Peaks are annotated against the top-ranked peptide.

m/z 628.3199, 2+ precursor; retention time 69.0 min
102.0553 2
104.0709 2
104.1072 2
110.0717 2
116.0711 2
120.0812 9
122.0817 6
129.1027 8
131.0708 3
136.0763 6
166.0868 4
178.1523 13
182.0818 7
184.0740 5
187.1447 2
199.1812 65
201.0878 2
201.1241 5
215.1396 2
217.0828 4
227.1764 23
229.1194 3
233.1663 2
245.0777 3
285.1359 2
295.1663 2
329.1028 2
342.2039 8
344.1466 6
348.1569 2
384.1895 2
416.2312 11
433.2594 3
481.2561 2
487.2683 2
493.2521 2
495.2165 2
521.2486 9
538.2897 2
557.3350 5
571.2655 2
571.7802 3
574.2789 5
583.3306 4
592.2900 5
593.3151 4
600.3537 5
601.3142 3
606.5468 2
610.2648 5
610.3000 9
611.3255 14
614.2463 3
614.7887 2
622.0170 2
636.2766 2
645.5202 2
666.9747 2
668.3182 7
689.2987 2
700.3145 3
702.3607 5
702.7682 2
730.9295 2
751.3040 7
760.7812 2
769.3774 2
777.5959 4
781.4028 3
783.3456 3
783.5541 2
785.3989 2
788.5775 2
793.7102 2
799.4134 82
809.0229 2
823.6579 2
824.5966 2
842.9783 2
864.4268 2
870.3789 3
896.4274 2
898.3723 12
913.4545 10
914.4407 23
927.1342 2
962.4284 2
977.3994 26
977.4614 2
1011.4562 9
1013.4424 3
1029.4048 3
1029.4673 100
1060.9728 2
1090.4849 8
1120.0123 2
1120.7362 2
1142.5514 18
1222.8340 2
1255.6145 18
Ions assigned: 416.2312 (y3), 487.2683 (y4), 601.3142 (y5), 702.3607 (y6), 799.4134 (y7), 914.4407 (y8), 1029.4673 (y9), 1142.5514 (y10), 571.7802 (y10^2), 227.1764 (b2), 342.2039 (b3), 769.3774 (b7), 781.4028 (y7-18), 896.4274 (y8-18), 1011.4562 (y9-18), 199.1812 (a2), 201.1241 (int LD-28), 229.1194 (int LD), 285.1359 (int HF), 344.1466 (int LDD), 384.1895 (int PTNA), 521.2486 (int PTNAH), 668.3182 (int PTNAHF), 110.0717 (imm H), 120.0812 (imm F)
Possible identities:
1. LLDDPTNAHFI (prob. 99%)
Elemental formula: C57H86N14O18
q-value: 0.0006
Source protein: ETS translocation variant 4 (ETV4, P43268)
Neutral mass: 1254.625 Da
Stretches of unproven order: H9-I11

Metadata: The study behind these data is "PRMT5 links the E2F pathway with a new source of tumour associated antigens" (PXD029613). Species sampled: Homo sapiens. Experimental condition: strain: HCT116; material: colon cancer cells. There was no protease digestion in this experiment. Analysis was carried out on Orbitrap Fusion Lumos.